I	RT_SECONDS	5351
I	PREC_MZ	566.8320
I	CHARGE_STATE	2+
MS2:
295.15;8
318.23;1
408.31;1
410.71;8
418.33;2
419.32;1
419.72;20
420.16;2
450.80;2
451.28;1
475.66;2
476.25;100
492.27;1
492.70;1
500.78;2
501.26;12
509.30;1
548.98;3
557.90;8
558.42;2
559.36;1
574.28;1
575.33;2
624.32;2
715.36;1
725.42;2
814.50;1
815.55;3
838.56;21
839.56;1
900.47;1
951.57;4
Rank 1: [TMTpro]-YGVTILY (confidence 98%)
PTMs: a TMTpro tag on the N-terminus; Molecular formula: C49[13C]7H86N8[15N]2O14; Monoisotopic mass: 1131.6501 Da; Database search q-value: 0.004
Fragment ions: y_2 (295.15), precursor-H2O++ (557.90), b_4 (725.42), b_5 (838.56), b_5 isotope (839.56), b_6 (951.57)

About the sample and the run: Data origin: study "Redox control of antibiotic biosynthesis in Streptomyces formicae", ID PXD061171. The analysed material came from Streptomyces formicae. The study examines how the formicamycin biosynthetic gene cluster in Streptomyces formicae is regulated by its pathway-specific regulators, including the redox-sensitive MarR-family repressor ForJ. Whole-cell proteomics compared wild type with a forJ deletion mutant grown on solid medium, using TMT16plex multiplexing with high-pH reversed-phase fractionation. Proteins were subjected to digestion with trypsin. Instrument = Orbitrap Eclipse; fragmentation = CID. Fragment tolerance: 0.5 m/z.